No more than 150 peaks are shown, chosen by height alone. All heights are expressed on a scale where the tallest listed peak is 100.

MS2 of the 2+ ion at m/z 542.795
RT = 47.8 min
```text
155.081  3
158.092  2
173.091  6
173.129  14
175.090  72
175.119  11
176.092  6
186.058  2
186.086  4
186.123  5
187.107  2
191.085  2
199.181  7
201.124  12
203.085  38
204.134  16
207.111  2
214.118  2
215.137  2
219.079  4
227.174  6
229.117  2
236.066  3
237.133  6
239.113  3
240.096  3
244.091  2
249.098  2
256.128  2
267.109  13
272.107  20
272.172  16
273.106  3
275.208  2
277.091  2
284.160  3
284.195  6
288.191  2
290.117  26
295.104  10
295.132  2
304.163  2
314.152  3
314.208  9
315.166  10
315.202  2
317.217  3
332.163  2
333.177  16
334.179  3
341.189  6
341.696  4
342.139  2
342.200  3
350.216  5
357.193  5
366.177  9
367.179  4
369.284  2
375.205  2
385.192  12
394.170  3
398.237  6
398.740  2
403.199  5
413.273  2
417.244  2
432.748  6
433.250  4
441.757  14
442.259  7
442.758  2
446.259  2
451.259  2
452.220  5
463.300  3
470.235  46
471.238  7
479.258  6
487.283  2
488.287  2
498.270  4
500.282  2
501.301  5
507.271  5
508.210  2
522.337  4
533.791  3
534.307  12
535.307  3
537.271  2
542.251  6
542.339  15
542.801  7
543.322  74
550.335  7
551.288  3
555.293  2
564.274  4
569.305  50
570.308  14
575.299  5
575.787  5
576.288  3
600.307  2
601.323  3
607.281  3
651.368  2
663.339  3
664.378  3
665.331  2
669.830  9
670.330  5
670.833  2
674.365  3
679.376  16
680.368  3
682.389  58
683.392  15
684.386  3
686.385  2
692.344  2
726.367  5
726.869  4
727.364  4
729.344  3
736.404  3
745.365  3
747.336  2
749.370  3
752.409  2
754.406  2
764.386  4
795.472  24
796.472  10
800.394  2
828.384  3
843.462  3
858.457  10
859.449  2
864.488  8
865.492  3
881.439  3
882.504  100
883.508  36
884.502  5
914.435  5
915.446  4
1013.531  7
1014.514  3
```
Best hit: AMSLIVHEGK
ID confidence: very high
PTMs: none
Monoisotopic mass: 1083.5747 Da
Intensity explained: 65%
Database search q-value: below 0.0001
Measured neutral mass: 1083.575 Da
Order not shown by the fragments: G9-K10
Fragment ions: {"173.129": "internal SL-CO", "175.090": "a2", "176.092": "a2 M+1", "186.123": "y2-H2O", "187.107": "y2-NH3", "191.085": "internal MS-CO", "199.181": "internal LI-CO", "201.124": "internal SL", "203.085": "b2", "204.134": "y2", "219.079": "internal MS", "227.174": "internal LI", "237.133": "internal VH", "239.113": "internal HE-CO", "249.098": "internal HE-H2O", "267.109": "internal HE", "272.107": "b3-H2O", "290.117": "b3", "314.152": "internal MSL-H2O", "314.208": "internal SLI", "315.166": "y3-H2O", "332.163": "internal MSL", "333.177": "y3", "334.179": "y3 M+1", "341.696": "y6 2+", "342.200": "y6 2+ M+1", "350.216": "internal IVH", "366.177": "internal VHE", "367.179": "internal VHE M+1", "375.205": "a4", "385.192": "b4-H2O", "398.237": "y7 2+", "398.740": "y7 2+ M+1", "403.199": "b4", "413.273": "internal SLIV", "432.748": "y8-H2O 2+", "433.250": "y8-H2O 2+ M+1", "441.757": "y8 2+", "442.259": "y8 2+ M+1", "442.758": "y8 2+ M+2", "452.220": "y4-H2O", "463.300": "internal LIVH", "470.235": "y4", "471.238": "y4 M+1", "479.258": "internal IVHE", "498.270": "b5-H2O", "507.271": "y9 2+", "533.791": "precursor-H2O 2+", "551.288": "y5-H2O", "569.305": "y5", "570.308": "y5 M+1", "664.378": "y6-H2O", "682.389": "y6", "683.392": "y6 M+1", "752.409": "b7", "795.472": "y7", "796.472": "y7 M+1", "864.488": "y8-H2O", "865.492": "y8-H2O M+1", "882.504": "y8", "883.508": "y8 M+1"}

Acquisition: The sample derives from Aquifex aeolicus. Experimental condition: strain: VF5; material: cells; medium: SME mineral medium with thiosulfate under H2/CO2; time: late exponential phase; extract: total protein extract (5% SDS), S-Trap digestion. The enzyme used for digestion was trypsin. Measured on Q Exactive (HCD).